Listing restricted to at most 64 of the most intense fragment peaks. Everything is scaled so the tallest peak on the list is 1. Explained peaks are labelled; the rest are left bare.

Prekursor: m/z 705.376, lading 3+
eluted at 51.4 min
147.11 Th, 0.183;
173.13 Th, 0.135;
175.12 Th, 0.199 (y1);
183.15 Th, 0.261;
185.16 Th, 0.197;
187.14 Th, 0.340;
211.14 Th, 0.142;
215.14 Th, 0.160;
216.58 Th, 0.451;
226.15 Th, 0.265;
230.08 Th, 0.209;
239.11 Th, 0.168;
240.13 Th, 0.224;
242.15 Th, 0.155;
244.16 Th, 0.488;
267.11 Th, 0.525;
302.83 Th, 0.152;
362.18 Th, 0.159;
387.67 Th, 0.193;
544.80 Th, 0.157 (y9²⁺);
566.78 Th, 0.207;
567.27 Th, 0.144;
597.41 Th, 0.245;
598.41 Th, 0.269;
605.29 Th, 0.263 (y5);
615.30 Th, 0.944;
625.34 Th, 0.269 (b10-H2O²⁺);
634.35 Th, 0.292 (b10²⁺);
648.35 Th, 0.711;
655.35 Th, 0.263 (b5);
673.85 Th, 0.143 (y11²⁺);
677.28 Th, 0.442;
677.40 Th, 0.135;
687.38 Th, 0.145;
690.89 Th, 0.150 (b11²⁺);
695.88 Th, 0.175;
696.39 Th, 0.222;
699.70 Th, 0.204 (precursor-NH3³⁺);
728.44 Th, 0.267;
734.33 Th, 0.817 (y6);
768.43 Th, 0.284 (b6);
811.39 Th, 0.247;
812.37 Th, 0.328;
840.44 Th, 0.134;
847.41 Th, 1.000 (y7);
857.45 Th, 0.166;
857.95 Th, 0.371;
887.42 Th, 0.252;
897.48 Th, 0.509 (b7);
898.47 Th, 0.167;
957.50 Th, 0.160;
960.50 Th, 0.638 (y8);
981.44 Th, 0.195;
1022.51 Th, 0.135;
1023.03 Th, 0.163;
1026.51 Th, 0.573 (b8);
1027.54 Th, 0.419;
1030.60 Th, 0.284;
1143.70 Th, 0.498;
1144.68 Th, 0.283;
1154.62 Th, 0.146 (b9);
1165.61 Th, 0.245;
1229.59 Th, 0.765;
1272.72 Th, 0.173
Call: IRQQEIEEKLIEEETAR, probability 0.99
PTMs: none
Elemental formula: C89H152N26O33
Monoisotopic mass: 2113.1015 Da
Share of listed intensity explained: 31%
Bonds covered: 9 of 16
Taxon: Mus musculus
Stretches of unproven order: I1-E5, E13-A16

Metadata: Sample from Mus musculus. Sample details: strain: NRAS-mutated mouse melanoma cells; material: cultured melanoma cells; medium: HAM F-12 with 10% fetal bovine serum; extract: anti-ARAF immunoprecipitation, on-bead tryptic digest. Cleavage enzyme: trypsin. Acquisition details: instrument Q Exactive HF-X, fragmentation HCD.